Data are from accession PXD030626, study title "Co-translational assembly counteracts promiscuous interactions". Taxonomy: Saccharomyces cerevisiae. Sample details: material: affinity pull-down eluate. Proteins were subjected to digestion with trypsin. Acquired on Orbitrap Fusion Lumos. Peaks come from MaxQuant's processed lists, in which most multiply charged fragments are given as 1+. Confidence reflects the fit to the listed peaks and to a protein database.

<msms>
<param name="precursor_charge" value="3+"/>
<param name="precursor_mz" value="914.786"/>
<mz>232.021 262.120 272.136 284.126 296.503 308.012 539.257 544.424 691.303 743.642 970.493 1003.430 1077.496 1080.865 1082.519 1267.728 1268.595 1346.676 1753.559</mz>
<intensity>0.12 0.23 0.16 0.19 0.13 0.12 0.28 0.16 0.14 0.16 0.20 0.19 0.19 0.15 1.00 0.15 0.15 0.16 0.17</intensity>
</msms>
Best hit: FNFSNDPLAALAAVASAPDAMSSFLSK [0.60]; alternatively another sequence or form [0.40]
Observed mass: 2741.336 Da
Ions assigned:
b_2: 262.120
internal APD: 284.126
b_10: 1077.496
y_10: 1082.519